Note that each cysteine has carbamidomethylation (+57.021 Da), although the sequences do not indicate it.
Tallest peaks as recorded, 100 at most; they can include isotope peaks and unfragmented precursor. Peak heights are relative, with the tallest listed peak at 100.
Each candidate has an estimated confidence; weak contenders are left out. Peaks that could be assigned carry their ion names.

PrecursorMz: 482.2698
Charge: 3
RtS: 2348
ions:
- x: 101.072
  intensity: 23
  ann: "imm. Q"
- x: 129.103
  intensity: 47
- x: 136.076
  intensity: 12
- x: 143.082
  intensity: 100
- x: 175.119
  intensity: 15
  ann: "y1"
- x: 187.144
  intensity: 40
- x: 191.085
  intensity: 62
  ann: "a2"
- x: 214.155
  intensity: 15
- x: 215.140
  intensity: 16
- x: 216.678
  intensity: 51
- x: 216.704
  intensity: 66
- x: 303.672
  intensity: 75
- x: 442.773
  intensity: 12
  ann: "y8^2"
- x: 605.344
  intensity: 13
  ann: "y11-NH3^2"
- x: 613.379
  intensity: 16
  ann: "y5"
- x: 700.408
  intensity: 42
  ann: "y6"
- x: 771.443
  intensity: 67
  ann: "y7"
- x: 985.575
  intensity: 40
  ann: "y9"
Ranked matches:
* SMQITLASPNKVR: confident, 99%
Modifications: none
Elemental formula: C61H109N19O19S
Calculated mass: 1443.7868 Da
Backbone bonds with an ion: 6 of 12
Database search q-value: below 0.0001
Precursor neutral mass: 1443.788 Da

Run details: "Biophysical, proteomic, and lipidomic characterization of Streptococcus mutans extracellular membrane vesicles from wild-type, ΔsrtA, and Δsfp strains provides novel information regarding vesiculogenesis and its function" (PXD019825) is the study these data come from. Biological source: Streptococcus mutans serotype C. Conditions of this sample: material: cytoplasmic membrane; medium: Terleckyj defined medium; genotype: wild type. Peptides were generated by digestion with trypsin. The mass spectrometer used for acquisition was Q Exactive HF.